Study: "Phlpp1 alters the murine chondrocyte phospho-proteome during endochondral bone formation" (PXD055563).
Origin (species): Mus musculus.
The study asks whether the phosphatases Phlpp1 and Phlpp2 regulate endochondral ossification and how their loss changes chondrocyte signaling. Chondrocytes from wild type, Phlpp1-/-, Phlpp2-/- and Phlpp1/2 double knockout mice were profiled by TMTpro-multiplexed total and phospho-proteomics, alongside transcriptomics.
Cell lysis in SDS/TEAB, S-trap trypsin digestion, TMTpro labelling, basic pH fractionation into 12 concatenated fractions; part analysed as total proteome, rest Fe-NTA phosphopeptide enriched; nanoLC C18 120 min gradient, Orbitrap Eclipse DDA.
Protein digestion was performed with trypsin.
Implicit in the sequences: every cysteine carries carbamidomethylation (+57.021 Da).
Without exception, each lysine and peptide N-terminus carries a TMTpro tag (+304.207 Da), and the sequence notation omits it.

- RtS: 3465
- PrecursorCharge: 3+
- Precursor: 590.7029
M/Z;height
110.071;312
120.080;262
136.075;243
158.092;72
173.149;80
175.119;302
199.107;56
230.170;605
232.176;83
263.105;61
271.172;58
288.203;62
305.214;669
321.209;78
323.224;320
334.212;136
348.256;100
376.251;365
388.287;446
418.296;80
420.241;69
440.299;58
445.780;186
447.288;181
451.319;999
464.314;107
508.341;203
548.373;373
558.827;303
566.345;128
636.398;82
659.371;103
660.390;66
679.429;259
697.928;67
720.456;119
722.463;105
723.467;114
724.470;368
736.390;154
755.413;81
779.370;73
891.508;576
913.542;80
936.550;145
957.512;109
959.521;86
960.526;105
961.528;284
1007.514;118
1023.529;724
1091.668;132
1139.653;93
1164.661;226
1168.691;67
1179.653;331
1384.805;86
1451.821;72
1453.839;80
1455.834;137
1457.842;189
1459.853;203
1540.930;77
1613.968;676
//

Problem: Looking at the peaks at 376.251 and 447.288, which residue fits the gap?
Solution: Between the peaks lies a gap of 71.037, matching alanine (A), for which the residue mass is 71.037.

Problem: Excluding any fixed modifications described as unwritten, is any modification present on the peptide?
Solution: No reportable modification.

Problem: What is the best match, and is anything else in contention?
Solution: AAKPDLDK (prob. 99%)

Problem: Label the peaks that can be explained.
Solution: {"whole tag": 305.214, "a1": 348.256, "b1": 376.251, "b3++": 440.299, "b2": 447.288, "y1": 451.319, "y2": 566.345, "b7++": 660.390, "y3": 679.429, "y7++": 697.928, "y5": 891.508, "b5": 1091.668}

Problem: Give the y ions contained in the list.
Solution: y1, y2, y3, y5 and y7.

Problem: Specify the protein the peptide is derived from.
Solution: Mitochondrial import receptor subunit TOM70 (Tomm70, Q9CZW5), residues 350 to 357 (shared; other genes: 1).

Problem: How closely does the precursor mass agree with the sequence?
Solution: Referenced to the computed m/z of 590.7029, the error is 0.0 ppm.